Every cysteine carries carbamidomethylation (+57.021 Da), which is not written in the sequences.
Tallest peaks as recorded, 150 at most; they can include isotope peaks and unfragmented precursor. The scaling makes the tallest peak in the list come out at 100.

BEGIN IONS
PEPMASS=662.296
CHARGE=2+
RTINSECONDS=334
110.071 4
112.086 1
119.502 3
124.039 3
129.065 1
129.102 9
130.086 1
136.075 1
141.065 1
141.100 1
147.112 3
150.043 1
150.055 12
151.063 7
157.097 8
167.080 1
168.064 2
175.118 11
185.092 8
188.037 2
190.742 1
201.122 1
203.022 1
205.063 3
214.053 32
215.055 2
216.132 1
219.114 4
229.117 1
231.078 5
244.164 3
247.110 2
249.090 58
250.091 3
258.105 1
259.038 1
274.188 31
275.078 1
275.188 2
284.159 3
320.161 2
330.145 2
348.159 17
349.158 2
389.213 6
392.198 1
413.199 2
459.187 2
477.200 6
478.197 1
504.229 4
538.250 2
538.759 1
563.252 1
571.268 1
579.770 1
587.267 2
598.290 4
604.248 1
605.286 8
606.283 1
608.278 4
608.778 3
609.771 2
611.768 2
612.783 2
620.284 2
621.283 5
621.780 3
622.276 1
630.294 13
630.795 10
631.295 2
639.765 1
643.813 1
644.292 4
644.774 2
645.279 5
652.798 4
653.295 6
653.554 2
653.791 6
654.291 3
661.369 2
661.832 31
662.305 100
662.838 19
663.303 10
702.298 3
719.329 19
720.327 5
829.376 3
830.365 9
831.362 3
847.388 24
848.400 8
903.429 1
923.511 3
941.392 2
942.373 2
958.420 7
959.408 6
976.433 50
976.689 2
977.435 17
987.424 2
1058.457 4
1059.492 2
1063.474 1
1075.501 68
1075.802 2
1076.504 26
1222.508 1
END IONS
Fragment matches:
* 175.118 = y1+
* 274.188 = y2+
* 389.213 = y3+
* 605.286 = y5+
* 719.329 = y6+
* 847.388 = y7+
* 976.433 = y8+
* 1075.501 = y9+
* 538.250 = y9++
* 611.768 = y10++
* 249.090 = b2+
* 348.159 = b3+
* 477.200 = b4+
* 587.267 = y5-H2O+
* 702.298 = y6-NH3+
* 829.376 = y7-H2O+
* 830.365 = y7-NH3+
* 958.420 = y8-H2O+
* 959.408 = y8-NH3+
* 1058.457 = y9-NH3+
* 579.770 = y10-CH4SO++
* 185.092 = b2-CH4SO+
* 231.078 = b2-H2O+
* 284.159 = b3-CH4SO+
* 330.145 = b3-H2O+
* 413.199 = b4-CH4SO+
* 459.187 = b4-H2O+
* 320.161 = a3+
* 630.294 = parent-CH4SO++
* 653.295 = parent-H2O++
* 201.122 = internal VE-CO
* 219.114 = internal M[Oxidation]V-CO
* 229.117 = internal VE
* 247.110 = internal M[Oxidation]V
* 258.105 = internal EQ
* 112.086 = R-NH3 immonium
* 250.091 = b2+ iso1
* 275.188 = y2+ iso1
* 630.795 = parent-CH4SO++ iso1
* 631.295 = parent-CH4SO++ iso2
* 720.327 = y6+ iso1
* 831.362 = y7-NH3+ iso1
* 977.435 = y8+ iso1
* 1076.504 = y9+ iso1
Candidates, best first:
1) TM[Oxidation]VEQNTDDVR | confident
Modified residues: oxidation on M2; Formula: C51H86N16O23S; Explained intensity: 56%; Observed mass: 1322.577 Da

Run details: The biological material was derived from Scophthalmus maximus. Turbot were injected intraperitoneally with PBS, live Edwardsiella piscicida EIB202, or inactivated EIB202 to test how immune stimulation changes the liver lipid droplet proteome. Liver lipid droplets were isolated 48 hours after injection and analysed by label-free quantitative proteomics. Experimental condition: material: liver lipid droplets; time: 48 hours post-injection; treatment: PBS injection (control). The digest was prepared with trypsin. Run on Q Exactive HF, fragmented with HCD.